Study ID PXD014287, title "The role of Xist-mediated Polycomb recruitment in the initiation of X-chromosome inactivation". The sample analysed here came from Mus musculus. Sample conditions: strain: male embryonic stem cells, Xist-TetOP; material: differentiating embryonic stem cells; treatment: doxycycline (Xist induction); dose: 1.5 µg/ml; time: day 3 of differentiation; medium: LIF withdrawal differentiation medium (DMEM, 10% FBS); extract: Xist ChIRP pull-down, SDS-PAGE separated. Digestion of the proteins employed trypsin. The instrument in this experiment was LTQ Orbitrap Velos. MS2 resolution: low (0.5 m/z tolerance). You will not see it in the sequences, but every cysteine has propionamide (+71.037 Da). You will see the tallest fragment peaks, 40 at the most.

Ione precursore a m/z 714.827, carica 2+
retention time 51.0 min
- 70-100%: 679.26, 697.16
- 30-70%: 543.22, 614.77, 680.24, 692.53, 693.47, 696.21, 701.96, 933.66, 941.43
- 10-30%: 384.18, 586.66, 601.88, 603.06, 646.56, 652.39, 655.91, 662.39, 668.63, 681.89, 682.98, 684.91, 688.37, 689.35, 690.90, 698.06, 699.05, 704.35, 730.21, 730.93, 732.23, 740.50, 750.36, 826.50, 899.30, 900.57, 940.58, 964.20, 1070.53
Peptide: AESAEDFPM(+15.99)LFR
Posterior probability: 0.90
Next best: none
Elemental formula: C63H93N15O21S
Share of listed intensity explained: 30%
Backbone bonds with an ion: 5 of 11
From protein: Acetyl-CoA carboxylase 2 (Acacb, E9Q4Z2)
Protein positions: 457-468
Organism: Mus musculus
Order not shown by the fragments: A1-E2, S3-A4, P8-R12
Peak labels: 603.06 [b6] | 614.77 [y10^2] | 662.39 [y5-NH3] | 679.26 [y5] | 680.24 [y5+i] | 732.23 [b7-H2O] | 750.36 [b7] | 826.50 [y6] | 941.43 [y7] | 1070.53 [y8]